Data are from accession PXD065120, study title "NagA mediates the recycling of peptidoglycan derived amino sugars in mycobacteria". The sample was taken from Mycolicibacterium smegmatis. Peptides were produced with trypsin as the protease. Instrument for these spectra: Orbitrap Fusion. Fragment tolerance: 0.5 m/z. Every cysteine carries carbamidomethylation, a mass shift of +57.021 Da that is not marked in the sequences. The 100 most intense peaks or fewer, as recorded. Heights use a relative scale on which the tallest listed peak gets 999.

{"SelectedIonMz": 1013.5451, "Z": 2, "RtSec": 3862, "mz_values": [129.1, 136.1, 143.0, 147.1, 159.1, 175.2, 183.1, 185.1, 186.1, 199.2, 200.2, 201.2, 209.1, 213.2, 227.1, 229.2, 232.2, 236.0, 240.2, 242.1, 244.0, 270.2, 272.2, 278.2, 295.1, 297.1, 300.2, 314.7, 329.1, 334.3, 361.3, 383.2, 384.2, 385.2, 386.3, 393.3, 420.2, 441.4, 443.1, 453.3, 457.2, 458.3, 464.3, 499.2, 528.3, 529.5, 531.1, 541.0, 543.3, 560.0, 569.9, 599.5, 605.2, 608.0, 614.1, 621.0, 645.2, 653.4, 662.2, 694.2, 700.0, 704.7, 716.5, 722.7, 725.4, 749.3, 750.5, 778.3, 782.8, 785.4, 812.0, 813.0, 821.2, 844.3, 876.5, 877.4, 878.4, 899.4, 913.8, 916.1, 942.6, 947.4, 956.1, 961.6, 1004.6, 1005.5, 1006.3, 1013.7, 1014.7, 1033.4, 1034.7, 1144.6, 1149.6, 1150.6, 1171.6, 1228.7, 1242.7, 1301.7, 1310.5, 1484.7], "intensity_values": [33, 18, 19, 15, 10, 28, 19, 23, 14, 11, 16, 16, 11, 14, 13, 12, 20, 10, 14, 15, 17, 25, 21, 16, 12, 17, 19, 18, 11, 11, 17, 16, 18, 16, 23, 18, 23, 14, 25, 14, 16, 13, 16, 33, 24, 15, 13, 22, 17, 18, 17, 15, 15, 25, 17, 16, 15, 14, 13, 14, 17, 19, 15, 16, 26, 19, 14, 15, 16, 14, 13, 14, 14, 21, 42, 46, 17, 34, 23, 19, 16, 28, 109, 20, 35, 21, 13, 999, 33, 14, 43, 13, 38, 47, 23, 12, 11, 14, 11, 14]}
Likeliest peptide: DRDGGLLAGHPVIPENPLR
Match probability: 0.99
Alternatives: nothing close
Modified residues: none | Calculated monoisotopic mass: 2025.0756 Da | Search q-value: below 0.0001 | Protein: Choloylglycine hydrolase, putative (MSMEG_5454, A0R3F5) | Position in protein: 38-56 | Protein's organism: Mycolicibacterium smegmatis | Order not fixed by the main ion series: D3-A8, G9-H10, P11-I13, P14-E15, N16-L18
Assignments: y18++ (956.1) | y9+ (1034.7) | prec-H2O++ (1004.6) | y4+ (499.2) | y1+ (175.2) | y6+ (725.4) | y2-H2O+ (270.2) | b2+ (272.2) | b13+ (1301.7) | y11+ (1228.7)